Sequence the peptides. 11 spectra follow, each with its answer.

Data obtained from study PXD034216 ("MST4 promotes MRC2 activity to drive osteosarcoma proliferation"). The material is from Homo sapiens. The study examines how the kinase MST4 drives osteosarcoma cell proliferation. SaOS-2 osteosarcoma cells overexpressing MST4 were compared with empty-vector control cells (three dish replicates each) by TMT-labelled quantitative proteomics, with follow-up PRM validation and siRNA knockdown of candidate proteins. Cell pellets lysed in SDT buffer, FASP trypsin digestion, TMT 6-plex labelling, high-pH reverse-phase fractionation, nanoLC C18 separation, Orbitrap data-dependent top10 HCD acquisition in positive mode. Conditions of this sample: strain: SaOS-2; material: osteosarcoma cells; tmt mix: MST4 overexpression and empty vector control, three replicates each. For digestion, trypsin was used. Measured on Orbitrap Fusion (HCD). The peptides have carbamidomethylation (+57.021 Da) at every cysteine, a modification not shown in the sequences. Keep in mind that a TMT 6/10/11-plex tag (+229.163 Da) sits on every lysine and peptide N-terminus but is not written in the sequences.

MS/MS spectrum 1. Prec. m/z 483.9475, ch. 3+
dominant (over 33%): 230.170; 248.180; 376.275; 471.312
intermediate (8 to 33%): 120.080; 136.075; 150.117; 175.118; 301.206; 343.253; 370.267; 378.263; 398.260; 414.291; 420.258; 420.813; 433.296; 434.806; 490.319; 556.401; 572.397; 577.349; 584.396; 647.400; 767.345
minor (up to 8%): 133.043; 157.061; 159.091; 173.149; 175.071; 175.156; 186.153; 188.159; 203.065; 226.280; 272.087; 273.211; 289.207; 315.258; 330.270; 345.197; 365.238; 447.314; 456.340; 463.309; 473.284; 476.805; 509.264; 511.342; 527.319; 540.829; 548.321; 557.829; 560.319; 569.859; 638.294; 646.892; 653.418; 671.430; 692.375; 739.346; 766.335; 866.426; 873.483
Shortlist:
  ALGISSDSNK	firm
PTMs: only the fixed ones
Share of listed intensity explained: 42%
Species: Homo sapiens
Measured neutral mass: 1448.821 Da
Assigned peaks: {"tag ion": 230.170, "a1": 273.211, "b1": 301.206, "y1": 376.275, "b2": 414.291, "b3": 471.312, "y2": 490.319, "a4": 556.401, "y3-NH3": 560.319, "y3": 577.349, "b4": 584.396, "b5-H2O": 653.418, "b5": 671.430, "y4": 692.375, "b7": 873.483}

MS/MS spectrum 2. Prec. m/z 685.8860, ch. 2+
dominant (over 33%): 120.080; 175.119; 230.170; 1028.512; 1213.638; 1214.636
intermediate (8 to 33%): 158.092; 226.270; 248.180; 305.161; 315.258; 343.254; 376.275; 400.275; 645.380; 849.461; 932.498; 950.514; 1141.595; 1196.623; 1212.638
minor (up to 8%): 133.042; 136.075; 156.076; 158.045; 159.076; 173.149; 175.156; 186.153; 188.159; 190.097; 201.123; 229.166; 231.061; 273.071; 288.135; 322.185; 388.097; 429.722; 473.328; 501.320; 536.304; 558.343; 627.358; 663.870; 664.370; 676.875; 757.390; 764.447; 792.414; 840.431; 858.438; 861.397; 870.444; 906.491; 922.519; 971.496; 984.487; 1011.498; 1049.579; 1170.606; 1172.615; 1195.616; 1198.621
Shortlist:
  IGTGSFGTVFR	firm
PTMs: only the fixed ones
Share of listed intensity explained: 58%
Species: Homo sapiens
Measured neutral mass: 1369.757 Da
Assigned peaks: {"imm. F": 120.080, "y1-NH3": 158.092, "internal GT": 159.076, "y1": 175.119, "internal TV": 201.123, "tag ion": 230.170, "y2-NH3": 305.161, "a1": 315.258, "y2": 322.185, "b1": 343.254, "b2": 400.275, "a3": 473.328, "b3": 501.320, "b4": 558.343, "b5-H2O": 627.358, "b5": 645.380, "precursor-H2O^2+": 676.875, "b7": 849.461, "y8": 870.444, "a8": 922.519, "b8-H2O": 932.498, "b8": 950.514, "y9": 971.496, "y10-NH3": 1011.498, "y10": 1028.512, "b9": 1049.579}

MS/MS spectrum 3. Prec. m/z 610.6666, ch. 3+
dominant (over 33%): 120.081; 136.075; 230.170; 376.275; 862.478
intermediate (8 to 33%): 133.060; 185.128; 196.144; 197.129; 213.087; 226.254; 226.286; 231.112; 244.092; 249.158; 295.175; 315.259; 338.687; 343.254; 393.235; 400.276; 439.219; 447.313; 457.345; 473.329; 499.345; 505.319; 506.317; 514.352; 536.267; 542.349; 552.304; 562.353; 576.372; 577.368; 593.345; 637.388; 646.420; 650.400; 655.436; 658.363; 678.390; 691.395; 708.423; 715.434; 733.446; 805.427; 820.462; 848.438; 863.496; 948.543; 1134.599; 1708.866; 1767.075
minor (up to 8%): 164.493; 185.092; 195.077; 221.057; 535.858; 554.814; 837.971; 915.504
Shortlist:
  LGVFSEMEANFK	firm
PTMs: only the fixed ones
Share of listed intensity explained: 41%
Species: Homo sapiens
Measured neutral mass: 1828.978 Da
Assigned peaks: {"imm. F": 120.081, "tag ion": 230.170, "a1": 315.259, "b1": 343.254, "y1": 376.275, "b2": 400.276, "b3": 499.345, "y2-NH3": 506.317, "y3": 637.388, "b4": 646.420, "y4-NH3": 691.395, "y4": 708.423, "b5-H2O": 715.434, "b5": 733.446, "b6": 862.478}

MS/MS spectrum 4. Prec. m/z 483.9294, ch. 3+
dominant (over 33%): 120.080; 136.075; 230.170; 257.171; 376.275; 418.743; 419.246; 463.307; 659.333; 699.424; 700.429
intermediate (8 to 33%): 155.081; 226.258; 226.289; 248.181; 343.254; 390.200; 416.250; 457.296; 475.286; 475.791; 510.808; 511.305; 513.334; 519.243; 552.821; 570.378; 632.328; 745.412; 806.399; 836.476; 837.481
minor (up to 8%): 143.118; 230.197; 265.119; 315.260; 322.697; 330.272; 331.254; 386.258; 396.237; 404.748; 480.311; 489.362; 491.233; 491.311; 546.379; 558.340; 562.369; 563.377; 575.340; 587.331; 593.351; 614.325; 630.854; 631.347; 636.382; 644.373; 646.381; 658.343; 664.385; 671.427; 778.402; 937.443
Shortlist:
  WAGDFMHK	good
PTMs: only the fixed ones
Share of listed intensity explained: 29%
Species: Homo sapiens
Measured neutral mass: 1448.766 Da
Assigned peaks: {"imm. F": 120.080, "tag ion": 230.170, "y2^2+": 257.171, "y1": 376.275, "b1": 416.250, "y2": 513.334, "y3": 644.373, "b4": 659.333, "b5": 806.399, "b6": 937.443}

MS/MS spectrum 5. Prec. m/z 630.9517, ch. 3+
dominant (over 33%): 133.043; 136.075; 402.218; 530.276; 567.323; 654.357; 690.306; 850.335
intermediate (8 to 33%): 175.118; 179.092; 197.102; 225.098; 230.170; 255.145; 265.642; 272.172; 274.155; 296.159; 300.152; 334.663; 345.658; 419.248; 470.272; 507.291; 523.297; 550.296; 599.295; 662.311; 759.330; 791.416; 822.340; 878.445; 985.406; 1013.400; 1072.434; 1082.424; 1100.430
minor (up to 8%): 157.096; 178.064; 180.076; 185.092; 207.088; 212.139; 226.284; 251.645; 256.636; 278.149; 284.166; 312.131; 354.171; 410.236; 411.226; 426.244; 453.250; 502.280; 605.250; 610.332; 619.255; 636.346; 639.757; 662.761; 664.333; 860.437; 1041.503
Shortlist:
  GDQCCYSHSPPTPR	firm
PTMs: only the fixed ones
Share of listed intensity explained: 80%
Species: Homo sapiens
Measured neutral mass: 1889.833 Da
Assigned peaks: {"imm. C(cam)": 133.043, "imm. Y": 136.075, "internal SP-CO": 157.096, "y1": 175.118, "internal SP": 185.092, "internal SH-CO": 197.102, "internal SH-H2O": 207.088, "internal SH": 225.098, "tag ion": 230.170, "y2-NH3": 255.145, "y2": 272.172, "internal PPT-H2O": 278.149, "y5^2+": 284.166, "internal PPT": 296.159, "internal SHS": 312.131, "b2": 402.218, "y4-NH3": 453.250, "y4": 470.272, "a3": 502.280, "b3": 530.276, "y5-NH3": 550.296, "y5": 567.323, "b8^2+": 619.255, "y6-H2O": 636.346, "y6": 654.357, "a4": 662.311, "b9^2+": 662.761, "b4": 690.306, "y7": 791.416, "a5": 822.340, "b5": 850.335, "y8-H2O": 860.437, "y8": 878.445, "a6": 985.406, "b6": 1013.400, "y9": 1041.503, "a7": 1072.434, "b7-H2O": 1082.424, "b7": 1100.430}

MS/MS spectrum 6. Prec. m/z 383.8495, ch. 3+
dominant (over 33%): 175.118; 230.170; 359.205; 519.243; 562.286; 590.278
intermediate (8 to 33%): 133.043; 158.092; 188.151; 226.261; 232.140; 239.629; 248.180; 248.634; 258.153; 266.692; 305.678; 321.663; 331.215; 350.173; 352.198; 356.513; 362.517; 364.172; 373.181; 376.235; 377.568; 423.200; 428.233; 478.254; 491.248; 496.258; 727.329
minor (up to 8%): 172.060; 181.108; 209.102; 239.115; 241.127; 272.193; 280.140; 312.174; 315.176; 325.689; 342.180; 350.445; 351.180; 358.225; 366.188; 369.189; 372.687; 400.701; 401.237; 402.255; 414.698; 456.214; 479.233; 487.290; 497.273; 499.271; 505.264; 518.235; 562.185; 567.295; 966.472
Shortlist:
  ECAHTM(ox)R	good
PTMs: oxidation on M6
Share of listed intensity explained: 54%
Species: Homo sapiens
Measured neutral mass: 1148.527 Da
Assigned peaks: {"imm. C(cam)": 133.043, "y1-NH3": 158.092, "y1": 175.118, "tag ion": 230.170, "y2-CH4SO": 258.153, "a1": 331.215, "y3-CH4SO": 359.205, "precursor-CH4SO^3+": 362.517, "b4^2+": 364.172, "b5^2+": 414.698, "y3": 423.200, "a2": 491.248, "y4-CH4SO": 496.258, "b2": 519.243, "a3": 562.286, "y5-CH4SO": 567.295, "b3": 590.278, "y6-CH4SO": 727.329}

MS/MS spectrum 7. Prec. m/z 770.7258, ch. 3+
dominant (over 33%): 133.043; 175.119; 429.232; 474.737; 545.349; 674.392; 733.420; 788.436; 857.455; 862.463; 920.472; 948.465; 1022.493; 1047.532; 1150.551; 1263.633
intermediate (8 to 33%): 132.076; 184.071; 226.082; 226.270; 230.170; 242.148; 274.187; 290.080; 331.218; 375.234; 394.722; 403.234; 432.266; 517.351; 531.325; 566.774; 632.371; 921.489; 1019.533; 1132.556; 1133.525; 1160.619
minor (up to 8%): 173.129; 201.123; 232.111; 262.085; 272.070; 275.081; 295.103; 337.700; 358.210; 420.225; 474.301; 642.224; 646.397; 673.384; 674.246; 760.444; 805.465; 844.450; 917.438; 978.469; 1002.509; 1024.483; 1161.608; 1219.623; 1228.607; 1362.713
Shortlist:
  TTLENCVLQCETTGVTVR	firm
PTMs: only the fixed ones
Share of listed intensity explained: 75%
Species: Homo sapiens
Measured neutral mass: 2309.156 Da
Assigned peaks: {"imm. C(cam)": 133.043, "internal VT-CO": 173.129, "y1": 175.119, "internal VT": 201.123, "tag ion": 230.170, "internal LQ": 242.148, "internal CE-CO": 262.085, "internal CE-H2O": 272.070, "y2": 274.187, "internal NC": 275.081, "internal CE": 290.080, "b1": 331.218, "y3-NH3": 358.210, "y3": 375.234, "b2": 432.266, "y4": 474.301, "a3": 517.351, "y5": 531.325, "b3": 545.349, "y10-H2O^2+": 566.774, "y6": 632.371, "a4": 646.397, "b4": 674.392, "y7": 733.420, "a5": 760.444, "b5": 788.436, "y8-H2O": 844.450, "y8": 862.463, "a6": 920.472, "b6": 948.465, "a7": 1019.533, "y9": 1022.493, "b7": 1047.532, "y10-NH3": 1133.525, "y10": 1150.551, "b8": 1160.619, "y11": 1263.633, "y12": 1362.713}

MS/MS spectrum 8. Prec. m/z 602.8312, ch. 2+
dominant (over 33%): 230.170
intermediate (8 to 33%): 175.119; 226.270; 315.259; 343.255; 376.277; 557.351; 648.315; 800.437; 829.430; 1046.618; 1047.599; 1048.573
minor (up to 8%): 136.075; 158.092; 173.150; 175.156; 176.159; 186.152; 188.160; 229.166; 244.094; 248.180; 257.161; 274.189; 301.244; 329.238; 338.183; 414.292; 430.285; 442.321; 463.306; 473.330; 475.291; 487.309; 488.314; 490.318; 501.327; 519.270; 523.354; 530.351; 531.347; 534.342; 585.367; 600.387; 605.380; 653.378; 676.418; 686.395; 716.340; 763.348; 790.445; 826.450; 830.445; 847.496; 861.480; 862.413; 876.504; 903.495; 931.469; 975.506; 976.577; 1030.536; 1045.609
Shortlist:
  LVDENMVR	firm
PTMs: only the fixed ones
Share of listed intensity explained: 46%
Species: Homo sapiens
Measured neutral mass: 1203.648 Da
Assigned peaks: {"y1-NH3": 158.092, "y1": 175.119, "tag ion": 230.170, "y2-NH3": 257.161, "y2": 274.189, "a1": 315.259, "b1": 343.255, "b2": 442.321, "y4": 519.270, "b3": 557.351, "y5": 648.315, "b4": 686.395, "y6": 763.348, "b5": 800.437, "y7": 862.413, "b6": 931.469, "b7": 1030.536}

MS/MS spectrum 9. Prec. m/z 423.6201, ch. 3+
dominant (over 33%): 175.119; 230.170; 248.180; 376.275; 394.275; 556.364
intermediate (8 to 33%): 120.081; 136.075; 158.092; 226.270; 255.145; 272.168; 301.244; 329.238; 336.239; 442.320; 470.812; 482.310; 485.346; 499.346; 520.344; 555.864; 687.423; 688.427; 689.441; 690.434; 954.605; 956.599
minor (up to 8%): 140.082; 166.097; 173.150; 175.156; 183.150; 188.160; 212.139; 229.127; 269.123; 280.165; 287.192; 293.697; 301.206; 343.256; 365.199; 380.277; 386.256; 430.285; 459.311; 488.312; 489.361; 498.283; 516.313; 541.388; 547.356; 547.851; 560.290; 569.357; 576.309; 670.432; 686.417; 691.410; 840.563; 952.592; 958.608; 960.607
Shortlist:
  VTKPIPR	firm
PTMs: only the fixed ones
Share of listed intensity explained: 47%
Species: Homo sapiens
Measured neutral mass: 1267.838 Da
Assigned peaks: {"y1-NH3": 158.092, "y1": 175.119, "tag ion": 230.170, "y2-NH3": 255.145, "y2": 272.168, "a1": 301.244, "b1": 329.238, "b3^2+": 394.275, "b2": 430.285, "y6^2+": 470.812, "y4": 482.310, "b5^2+": 499.346, "internal TKP": 556.364}

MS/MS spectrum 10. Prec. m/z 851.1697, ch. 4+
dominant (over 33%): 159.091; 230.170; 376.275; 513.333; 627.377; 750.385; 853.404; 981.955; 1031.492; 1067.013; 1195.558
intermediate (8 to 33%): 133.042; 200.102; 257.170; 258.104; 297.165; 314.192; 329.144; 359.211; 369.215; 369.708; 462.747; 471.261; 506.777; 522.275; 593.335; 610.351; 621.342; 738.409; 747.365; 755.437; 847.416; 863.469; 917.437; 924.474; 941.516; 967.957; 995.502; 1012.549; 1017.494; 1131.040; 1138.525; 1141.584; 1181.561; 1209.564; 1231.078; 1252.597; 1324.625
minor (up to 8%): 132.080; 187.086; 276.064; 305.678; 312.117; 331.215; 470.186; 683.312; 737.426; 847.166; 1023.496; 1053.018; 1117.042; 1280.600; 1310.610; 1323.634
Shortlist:
  EYVELCDAAGRPDQEVAQEAWQNHK	firm
PTMs: only the fixed ones
Share of listed intensity explained: 89%
Species: Homo sapiens
Measured neutral mass: 3400.650 Da
Assigned peaks: {"imm. C(cam)": 133.042, "imm. W": 159.091, "internal AQ": 200.102, "tag ion": 230.170, "y2^2+": 257.170, "internal CD": 276.064, "y3-NH3^2+": 305.678, "y3^2+": 314.192, "internal AQE": 329.144, "a1": 331.215, "b1": 359.211, "y4-NH3^2+": 369.708, "y1": 376.275, "y5-NH3^2+": 462.747, "internal PDQE": 470.186, "y5^2+": 471.261, "y6^2+": 506.777, "y2": 513.333, "b2": 522.275, "y3-NH3": 610.351, "b3": 621.342, "y3": 627.377, "y4-H2O": 737.426, "y4-NH3": 738.409, "b11^2+": 747.365, "b4": 750.385, "y4": 755.437, "b13^2+": 853.404, "b5": 863.469, "b14^2+": 917.437, "y5": 941.516, "b15^2+": 981.955, "a6": 995.502, "y6": 1012.549, "b6": 1023.496, "b16^2+": 1031.492, "y16-NH3^2+": 1053.018, "b17^2+": 1067.013, "b18^2+": 1131.040, "b7": 1138.525, "y7": 1141.584, "y19-NH3^2+": 1181.561, "b19^2+": 1195.558, "b8": 1209.564, "b20^2+": 1231.078, "a9": 1252.597, "b9": 1280.600}

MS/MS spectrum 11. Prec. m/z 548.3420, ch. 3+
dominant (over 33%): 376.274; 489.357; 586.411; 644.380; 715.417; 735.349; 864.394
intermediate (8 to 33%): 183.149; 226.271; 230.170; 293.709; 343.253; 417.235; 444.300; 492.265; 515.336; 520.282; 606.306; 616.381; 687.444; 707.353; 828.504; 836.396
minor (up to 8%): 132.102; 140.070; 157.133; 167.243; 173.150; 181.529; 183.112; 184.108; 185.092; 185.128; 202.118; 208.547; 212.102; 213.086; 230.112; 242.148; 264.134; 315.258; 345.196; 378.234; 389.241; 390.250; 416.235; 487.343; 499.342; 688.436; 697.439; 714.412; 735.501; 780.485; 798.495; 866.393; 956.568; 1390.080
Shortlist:
  LTAEAIQTPLK	firm
PTMs: only the fixed ones
Share of listed intensity explained: 62%
Species: Homo sapiens
Measured neutral mass: 1642.004 Da
Assigned peaks: {"internal AI-CO": 157.133, "internal AI": 185.128, "internal QT-CO": 202.118, "internal QT-H2O": 212.102, "internal QT": 230.112, "tag ion": 230.170, "internal IQ": 242.148, "y3^2+": 293.709, "a1": 315.258, "b1": 343.253, "y1": 376.274, "b2": 444.300, "a3": 487.343, "y2": 489.357, "b3": 515.336, "y3": 586.411, "a4": 616.381, "b4": 644.380, "b5": 715.417, "y5-NH3": 798.495, "b6": 828.504}